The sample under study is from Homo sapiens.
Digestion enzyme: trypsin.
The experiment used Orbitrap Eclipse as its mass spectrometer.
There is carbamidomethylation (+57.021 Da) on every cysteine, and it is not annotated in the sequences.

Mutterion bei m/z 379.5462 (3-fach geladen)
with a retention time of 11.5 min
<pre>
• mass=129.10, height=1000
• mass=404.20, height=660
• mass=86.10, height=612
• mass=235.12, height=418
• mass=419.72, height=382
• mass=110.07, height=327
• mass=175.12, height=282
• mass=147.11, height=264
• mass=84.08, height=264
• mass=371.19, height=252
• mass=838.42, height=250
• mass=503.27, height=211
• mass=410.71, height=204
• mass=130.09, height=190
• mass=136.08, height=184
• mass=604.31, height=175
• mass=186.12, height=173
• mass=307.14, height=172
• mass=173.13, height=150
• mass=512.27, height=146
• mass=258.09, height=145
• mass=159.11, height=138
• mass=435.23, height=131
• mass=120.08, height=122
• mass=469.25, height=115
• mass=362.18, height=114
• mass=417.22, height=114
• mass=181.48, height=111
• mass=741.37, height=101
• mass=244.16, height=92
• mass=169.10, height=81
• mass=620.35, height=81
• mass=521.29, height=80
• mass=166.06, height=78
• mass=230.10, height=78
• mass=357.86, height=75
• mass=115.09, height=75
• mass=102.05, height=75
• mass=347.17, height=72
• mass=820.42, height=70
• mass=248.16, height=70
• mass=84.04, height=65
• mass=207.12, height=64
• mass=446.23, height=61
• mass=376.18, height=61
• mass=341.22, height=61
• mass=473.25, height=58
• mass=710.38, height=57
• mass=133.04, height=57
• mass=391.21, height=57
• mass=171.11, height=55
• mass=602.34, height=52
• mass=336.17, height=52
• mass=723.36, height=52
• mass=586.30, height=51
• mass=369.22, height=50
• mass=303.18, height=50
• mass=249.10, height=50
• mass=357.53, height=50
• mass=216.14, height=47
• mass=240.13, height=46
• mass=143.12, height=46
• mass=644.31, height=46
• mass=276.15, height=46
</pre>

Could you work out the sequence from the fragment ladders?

For the precursor at m/z 379.5462 in charge state 3+, the neutral mass is 1135.617 Da.

y series read C-terminus first; origin at water plus a proton (19.018):
y1 147.11: +128.09 = K
y2 307.14: +160.03 = C(+57.02)
y3 404.20: +97.06 = P
y4 503.27: +99.07 = V
y5 604.31: +101.04 = T
y6 741.37: +137.06 = H
y7 838.42: +97.05 = P
Between the last y ion and the whole peptide (MH+): 298.20 = a stretch of undetermined residues

Reading, N- to C-terminus: [298.20]PHTVPCK (unresolved stretches are given as masses).

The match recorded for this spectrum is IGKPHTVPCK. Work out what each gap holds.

298.20 Da is IGK, whose residues add up to 298.200.
Total: 1135.617 Da calculated, 1135.617 Da from the precursor.

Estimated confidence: 0.99
Fragment assignments: 147.11 y1 | 307.14 y2 | 404.20 y3 | 503.27 y4 | 604.31 y5 | 741.37 y6 | 371.19 y6++ | 838.42 y7 | 419.72 y7++ | 512.27 y9++ | 171.11 b2 | 129.10 y1-H2O | 130.09 y1-NH3 | 586.30 y5-H2O | 723.36 y6-H2O | 362.18 y6-H2O++ | 820.42 y7-H2O | 410.71 y7-H2O++ | 143.12 a2 | 186.12 int(GK) | 207.12 int(PH-CO) | 230.10 int(PC-CO) | 235.12 int(PH) | 258.09 int(PC) | 336.17 int(PHT) | 435.23 int(PHTV) | 84.08 imm. K-NH3 | 86.10 imm. L/I | 110.07 imm. H | 133.04 imm. C(cam)